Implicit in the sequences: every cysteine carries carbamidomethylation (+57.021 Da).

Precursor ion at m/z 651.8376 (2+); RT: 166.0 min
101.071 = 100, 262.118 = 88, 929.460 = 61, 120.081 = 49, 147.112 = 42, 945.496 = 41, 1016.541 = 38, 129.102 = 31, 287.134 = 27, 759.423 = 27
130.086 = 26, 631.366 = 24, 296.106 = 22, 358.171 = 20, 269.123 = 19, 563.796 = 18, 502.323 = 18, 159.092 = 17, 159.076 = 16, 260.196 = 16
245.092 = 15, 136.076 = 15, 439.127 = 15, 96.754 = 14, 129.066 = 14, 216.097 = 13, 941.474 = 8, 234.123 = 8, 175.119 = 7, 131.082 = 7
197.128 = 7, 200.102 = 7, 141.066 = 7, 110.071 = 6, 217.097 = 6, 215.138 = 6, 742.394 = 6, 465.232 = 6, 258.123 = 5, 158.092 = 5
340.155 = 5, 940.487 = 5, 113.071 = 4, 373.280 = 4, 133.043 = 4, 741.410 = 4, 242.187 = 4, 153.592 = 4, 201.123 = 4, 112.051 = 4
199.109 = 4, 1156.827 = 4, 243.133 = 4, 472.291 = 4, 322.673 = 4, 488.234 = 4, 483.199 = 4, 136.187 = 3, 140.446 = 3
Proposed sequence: ASQAWQEELIK (prob. 99%)
Modified residues: none
Formula: C58H91N15O19
Monoisotopic mass: 1301.6616 Da
Precursor error: -0.7 ppm
Bond coverage: 9 of 10
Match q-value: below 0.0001
Measured neutral mass: 1301.661 Da
Peak assignments: {"101.071": "Q immonium", "147.112": "y(1)", "945.496": "y(7)", "1016.541": "y(8)", "129.102": "y(1)-H2O", "287.134": "b(3)", "759.423": "y(6)", "130.086": "y(1)-NH3", "631.366": "y(5)", "358.171": "b(4)", "269.123": "b(3)-H2O", "563.796": "y(9)-H2O++", "502.323": "y(4)", "159.092": "W immonium", "159.076": "b(2)", "260.196": "y(2)", "216.097": "int SQ", "131.082": "a(2)", "200.102": "int QA", "141.066": "b(2)-H2O", "215.138": "int EL-CO", "742.394": "y(6)-NH3", "258.123": "int AW", "373.280": "y(3)", "741.410": "y(6)-H2O", "242.187": "y(2)-H2O", "243.133": "int EL"}

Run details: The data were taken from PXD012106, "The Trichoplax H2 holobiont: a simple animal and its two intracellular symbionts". The sample originates from Trichoplax sp. H2. Conditions of this sample: material: whole animals. Digestion enzyme: trypsin. The mass spectrometer used was Q Exactive, with HCD as the fragmentation method.